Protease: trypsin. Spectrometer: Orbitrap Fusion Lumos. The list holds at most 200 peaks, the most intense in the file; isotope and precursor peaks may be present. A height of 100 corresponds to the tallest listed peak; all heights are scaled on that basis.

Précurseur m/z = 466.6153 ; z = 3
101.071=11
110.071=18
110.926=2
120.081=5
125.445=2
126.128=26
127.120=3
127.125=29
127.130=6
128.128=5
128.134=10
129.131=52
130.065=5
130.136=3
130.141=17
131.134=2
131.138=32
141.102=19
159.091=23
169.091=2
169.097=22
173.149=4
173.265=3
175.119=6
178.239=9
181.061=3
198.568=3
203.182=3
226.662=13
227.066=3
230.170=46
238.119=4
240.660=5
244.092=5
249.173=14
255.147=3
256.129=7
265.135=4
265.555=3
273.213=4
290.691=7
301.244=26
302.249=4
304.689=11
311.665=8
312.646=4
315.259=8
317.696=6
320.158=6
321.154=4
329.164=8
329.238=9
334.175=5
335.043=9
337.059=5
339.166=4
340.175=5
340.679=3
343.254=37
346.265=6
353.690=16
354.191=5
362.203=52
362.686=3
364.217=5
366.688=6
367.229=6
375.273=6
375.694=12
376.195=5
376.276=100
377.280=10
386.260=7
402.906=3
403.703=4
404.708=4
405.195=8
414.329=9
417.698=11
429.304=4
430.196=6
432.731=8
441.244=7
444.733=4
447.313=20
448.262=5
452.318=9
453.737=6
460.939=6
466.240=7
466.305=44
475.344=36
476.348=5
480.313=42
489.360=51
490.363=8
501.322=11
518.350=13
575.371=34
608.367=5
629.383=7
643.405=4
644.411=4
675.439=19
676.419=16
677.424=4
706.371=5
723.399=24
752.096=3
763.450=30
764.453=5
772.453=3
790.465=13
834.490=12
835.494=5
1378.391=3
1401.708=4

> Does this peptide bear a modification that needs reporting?
Yes, as follows: a TMT 6/10/11-plex tag on the N-terminus and a TMT 6/10/11-plex tag on K7.

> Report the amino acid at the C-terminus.
K, lysine.

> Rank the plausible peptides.
1) [+229.1629]-LHQDLWK[+229.1629] - 85%
2) [+229.1629]-LHQDWLK[+229.1629] - 5%
Two adjacent residues could be the other way round.

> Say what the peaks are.
| m/z | ion |
|---|---|
| 376.28 | y1 |
| 675.44 | y3 |
| 790.47 | y4 |
| 343.25 | b1 |
| 480.31 | b2 |
| 240.66 | b2++ |
| 608.37 | b3 |
| 304.69 | b3++ |
| 723.40 | b4 |
| 362.20 | b4++ |
| 772.45 | y4-H2O |
| 706.37 | b4-NH3 |
| 353.69 | b4-NH3++ |
| 315.26 | a1 |
| 452.32 | a2 |
| 460.94 | precursor-NH3+++ |
| 101.07 | Q immonium |
| 110.07 | H immonium |
| 159.09 | W immonium |
| 230.17 | intact tag |
| 126.13 | tag reporter |
| 127.12 | tag reporter |
| 127.13 | tag reporter |
| 127.13 | tag reporter |
| 128.13 | tag reporter |
| 128.13 | tag reporter |
| 129.13 | tag reporter |
| 130.14 | tag reporter |
| 130.14 | tag reporter |
| 131.13 | tag reporter |
| 131.14 | tag reporter |
| 354.19 | b4-NH3++ 13C |
| 377.28 | y1 13C |

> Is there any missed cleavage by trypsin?
Count: 0.

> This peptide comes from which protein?
Centrosomal protein 250 (CEP250, A0ABI7ZYW2), residues 1246 to 1252.

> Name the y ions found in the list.
y1, y3 and y4.

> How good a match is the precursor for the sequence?
Compared with the calculated m/z (466.6150), the error amounts to +0.6 ppm.